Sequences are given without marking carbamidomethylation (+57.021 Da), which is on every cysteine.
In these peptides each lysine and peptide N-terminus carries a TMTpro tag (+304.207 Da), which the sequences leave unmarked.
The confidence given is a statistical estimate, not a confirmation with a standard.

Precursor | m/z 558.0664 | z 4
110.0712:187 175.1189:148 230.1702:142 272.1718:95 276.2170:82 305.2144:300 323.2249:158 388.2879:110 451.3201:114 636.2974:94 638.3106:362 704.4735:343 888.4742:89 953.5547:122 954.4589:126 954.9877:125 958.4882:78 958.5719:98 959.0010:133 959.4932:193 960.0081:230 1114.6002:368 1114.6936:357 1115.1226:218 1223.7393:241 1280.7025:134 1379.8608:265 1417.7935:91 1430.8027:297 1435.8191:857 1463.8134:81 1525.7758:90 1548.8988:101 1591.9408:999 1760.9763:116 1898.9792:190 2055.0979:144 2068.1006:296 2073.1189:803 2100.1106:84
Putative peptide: W(diox)DPDKAGDKPR, 90%
Modifications: dioxidation on W1 | Theoretical neutral mass: 2228.2371 Da | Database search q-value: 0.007 | Neutral mass: 2228.236 Da | Stretches of unproven order: W1-D2, P3-D4, K5-D8
Matched peaks:
175.12 y1
272.17 y2
704.47 y3
1379.86 y7
1591.94 y9
638.31 b2
1525.78 b8
1115.12 prec^2
888.47 internal PDKAGD
305.21 whole tag

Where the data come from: The sample derives from Rattus norvegicus. Sample details: material: hippocampus; time: young adult (8 weeks old at start); tmt mix: ethanol gavage and water gavage rats; fraction: 9. Proteins were cut into peptides with trypsin. The instrument was Q Exactive HF.